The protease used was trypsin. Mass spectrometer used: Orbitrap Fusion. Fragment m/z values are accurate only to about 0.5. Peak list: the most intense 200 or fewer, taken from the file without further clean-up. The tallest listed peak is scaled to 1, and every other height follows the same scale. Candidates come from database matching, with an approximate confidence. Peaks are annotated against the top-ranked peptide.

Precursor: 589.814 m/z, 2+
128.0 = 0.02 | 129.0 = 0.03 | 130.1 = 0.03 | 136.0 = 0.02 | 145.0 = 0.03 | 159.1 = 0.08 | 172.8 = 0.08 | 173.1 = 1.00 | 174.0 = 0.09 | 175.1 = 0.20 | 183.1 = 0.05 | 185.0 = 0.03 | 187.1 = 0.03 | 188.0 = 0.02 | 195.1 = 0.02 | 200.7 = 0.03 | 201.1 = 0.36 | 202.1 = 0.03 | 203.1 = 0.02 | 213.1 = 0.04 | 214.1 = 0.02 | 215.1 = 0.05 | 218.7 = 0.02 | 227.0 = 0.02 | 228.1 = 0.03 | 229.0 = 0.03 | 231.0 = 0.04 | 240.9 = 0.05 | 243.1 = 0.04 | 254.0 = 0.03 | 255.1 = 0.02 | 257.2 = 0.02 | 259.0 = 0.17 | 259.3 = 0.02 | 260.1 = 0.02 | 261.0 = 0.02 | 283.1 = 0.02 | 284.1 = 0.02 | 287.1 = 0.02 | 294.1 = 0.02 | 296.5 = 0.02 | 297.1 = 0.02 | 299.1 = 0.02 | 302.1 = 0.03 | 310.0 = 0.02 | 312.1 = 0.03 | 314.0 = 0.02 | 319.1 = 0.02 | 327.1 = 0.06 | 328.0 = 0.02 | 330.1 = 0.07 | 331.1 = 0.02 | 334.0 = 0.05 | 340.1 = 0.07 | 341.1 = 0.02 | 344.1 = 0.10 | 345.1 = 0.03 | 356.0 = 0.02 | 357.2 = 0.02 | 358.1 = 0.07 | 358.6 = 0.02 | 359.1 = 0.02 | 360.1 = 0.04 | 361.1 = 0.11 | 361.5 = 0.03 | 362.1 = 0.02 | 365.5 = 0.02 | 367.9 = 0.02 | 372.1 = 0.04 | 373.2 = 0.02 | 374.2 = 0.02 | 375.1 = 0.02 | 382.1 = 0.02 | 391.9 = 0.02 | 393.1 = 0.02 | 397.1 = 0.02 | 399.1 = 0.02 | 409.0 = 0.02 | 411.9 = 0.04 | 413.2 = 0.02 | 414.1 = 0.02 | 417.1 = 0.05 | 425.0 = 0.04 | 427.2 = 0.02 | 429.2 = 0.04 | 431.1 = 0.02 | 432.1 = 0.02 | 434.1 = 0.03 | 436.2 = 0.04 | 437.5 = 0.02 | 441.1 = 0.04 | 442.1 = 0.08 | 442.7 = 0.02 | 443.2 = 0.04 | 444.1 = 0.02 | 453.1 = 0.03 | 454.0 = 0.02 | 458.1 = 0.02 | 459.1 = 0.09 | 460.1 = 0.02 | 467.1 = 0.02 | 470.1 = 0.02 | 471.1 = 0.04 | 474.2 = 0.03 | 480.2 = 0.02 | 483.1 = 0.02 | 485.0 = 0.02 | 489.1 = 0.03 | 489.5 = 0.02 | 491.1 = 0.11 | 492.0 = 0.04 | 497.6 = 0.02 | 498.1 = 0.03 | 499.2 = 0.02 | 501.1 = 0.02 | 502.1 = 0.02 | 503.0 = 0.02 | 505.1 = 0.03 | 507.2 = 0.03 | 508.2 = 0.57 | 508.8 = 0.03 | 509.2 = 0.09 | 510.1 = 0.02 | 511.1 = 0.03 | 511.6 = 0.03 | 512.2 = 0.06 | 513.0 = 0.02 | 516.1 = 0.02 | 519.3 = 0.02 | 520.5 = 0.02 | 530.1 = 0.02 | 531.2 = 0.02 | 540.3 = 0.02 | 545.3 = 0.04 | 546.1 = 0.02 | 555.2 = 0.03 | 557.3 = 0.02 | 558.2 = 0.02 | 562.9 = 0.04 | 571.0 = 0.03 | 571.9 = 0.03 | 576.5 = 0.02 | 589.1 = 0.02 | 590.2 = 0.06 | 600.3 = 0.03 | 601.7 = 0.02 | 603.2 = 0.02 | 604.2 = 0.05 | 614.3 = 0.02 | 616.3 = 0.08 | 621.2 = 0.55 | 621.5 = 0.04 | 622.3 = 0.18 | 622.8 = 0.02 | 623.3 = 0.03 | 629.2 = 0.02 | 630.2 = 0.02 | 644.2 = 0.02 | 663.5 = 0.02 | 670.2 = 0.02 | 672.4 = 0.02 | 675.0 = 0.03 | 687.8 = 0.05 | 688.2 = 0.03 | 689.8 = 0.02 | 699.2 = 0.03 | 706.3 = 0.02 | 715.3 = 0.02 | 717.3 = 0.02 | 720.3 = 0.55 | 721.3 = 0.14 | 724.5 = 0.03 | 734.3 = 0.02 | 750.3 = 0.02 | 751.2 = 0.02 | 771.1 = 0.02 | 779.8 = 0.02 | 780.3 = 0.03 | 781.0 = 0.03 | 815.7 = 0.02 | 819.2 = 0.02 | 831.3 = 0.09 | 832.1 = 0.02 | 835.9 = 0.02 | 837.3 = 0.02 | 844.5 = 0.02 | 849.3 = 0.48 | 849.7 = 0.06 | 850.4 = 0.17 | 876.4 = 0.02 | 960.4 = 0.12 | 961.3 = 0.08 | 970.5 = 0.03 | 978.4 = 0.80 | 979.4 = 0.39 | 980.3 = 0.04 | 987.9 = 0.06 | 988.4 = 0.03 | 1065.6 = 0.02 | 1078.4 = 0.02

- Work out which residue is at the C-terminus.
  R = arginine.

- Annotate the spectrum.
  159.1 imm W, 173.1 a2, 175.1 y1, 201.1 b2, 302.1 a3, 312.1 b3-H2O, 330.1 b3, 344.1 y2-NH3, 361.1 y2, 441.1 b4-H2O, 442.1 b4-NH3, 459.1 b4, 460.1 b4 isotope, 491.1 y3-NH3, 492.0 y3-NH3 isotope, 508.2 y3, 604.2 y4-NH3, 621.2 y4, 720.3 y5, 721.3 y5 isotope, 831.3 y6-H2O, 849.3 y6, 960.4 y7-H2O, 961.3 y7-H2O isotope, 978.4 y7, 979.4 y7 isotope

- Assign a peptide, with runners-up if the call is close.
  SLEEVIFWR
Confidence: very strong

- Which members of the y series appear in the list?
  y1, y2, y3, y4, y5, y6 and y7.